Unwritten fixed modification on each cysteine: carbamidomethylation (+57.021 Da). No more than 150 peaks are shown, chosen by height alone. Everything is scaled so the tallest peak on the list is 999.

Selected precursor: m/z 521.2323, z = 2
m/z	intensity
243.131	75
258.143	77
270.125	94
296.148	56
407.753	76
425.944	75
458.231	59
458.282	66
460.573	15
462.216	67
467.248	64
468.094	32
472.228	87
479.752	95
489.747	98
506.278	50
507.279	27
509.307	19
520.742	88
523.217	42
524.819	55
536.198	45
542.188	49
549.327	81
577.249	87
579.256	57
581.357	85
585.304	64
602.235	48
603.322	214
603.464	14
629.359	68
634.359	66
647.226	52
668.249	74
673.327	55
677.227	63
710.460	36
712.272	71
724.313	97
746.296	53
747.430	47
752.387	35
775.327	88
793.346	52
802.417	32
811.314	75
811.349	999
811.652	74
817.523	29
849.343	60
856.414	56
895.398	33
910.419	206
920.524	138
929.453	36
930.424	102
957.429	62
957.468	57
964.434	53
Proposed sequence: MVSFDADEK
Conf.: 99%
Mods: none
Chemical formula: C44H68N10O17S
Cleavages seen: 5 of 8
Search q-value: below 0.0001
From protein: DNA-directed RNA polymerase subunit beta (rpoB, A5FIJ3)
Protein's organism: Flavobacterium johnsoniae
Precursor neutral mass: 1040.450 Da
Ion assignments:
- y2-H2O, 258.143
- y4, 462.216
- y5, 577.249
- y6, 724.313
- y7-H2O, 793.346
- y7, 811.349
- y8, 910.419

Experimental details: The sample comes from Flavobacterium johnsoniae. The sample was digested using trypsin. What were the spectra measured on? timsTOF Pro.